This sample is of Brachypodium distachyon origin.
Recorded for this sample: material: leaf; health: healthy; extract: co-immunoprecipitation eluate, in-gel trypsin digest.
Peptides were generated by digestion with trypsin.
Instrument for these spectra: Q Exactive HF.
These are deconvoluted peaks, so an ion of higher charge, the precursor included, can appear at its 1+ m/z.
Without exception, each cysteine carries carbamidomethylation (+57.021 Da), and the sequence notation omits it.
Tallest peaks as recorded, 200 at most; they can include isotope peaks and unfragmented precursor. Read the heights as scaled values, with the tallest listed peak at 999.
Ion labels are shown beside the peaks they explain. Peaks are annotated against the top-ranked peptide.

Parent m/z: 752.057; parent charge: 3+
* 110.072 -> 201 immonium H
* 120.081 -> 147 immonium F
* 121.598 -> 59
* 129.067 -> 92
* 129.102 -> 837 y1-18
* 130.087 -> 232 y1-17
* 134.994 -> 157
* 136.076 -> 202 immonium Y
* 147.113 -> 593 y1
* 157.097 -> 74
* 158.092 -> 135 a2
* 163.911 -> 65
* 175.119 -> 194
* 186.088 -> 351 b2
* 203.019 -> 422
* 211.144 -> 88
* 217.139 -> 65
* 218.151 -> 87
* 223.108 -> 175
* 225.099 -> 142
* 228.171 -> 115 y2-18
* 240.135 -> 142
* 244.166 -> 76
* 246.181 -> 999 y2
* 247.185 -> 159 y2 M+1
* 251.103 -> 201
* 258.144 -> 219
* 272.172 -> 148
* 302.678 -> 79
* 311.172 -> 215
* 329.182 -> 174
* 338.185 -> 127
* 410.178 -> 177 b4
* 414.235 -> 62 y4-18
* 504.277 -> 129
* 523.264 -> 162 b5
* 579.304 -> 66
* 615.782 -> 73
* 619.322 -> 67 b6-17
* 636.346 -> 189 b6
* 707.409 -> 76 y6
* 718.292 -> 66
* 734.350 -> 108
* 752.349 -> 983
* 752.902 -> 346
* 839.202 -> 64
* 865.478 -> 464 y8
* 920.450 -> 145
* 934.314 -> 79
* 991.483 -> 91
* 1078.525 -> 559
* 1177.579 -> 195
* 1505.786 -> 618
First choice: NASHLLKYDSM[Oxidation]LGTFKADVK (confidence 90%)
Molecular formula: C100H160N26O31S; Share of listed intensity explained: 44%; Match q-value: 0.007; From protein: Glyceraldehyde-3-phosphate dehydrogenase (LOC100829538, A0A0Q3LKL4); Residues: 120-139; Observed mass: 2253.149 Da; Residues the ladder does not order: N1-A2, S3-H4, K7-L12, G13-T14, F15-D18